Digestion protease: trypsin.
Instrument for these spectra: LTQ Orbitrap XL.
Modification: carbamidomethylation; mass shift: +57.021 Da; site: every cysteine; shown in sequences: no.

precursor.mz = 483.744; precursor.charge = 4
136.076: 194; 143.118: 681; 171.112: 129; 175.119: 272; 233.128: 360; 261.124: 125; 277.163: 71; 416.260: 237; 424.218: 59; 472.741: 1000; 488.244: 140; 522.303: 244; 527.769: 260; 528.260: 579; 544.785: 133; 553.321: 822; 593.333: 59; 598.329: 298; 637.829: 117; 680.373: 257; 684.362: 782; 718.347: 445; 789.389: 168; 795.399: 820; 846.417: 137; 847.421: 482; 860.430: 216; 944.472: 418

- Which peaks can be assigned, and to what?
  136.08 → imm(Y)
175.12 → y1
233.13 → int. PY-CO
261.12 → int. PY
277.16 → y4^2+
416.26 → y3
424.22 → y6^2+
472.74 → y7^2+
528.26 → y8-NH3^2+
553.32 → y4
598.33 → b6
684.36 → y5
847.42 → y6
860.43 → b8
944.47 → y7

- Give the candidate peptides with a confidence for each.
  {"AALRGEFDQPYMHQLR": 0.99}

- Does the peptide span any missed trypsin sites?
  Yes, 1; the enzyme did not cut after R4.

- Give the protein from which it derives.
  Uracil-DNA glycosylase (ung, Q88N05), residues 15 to 30.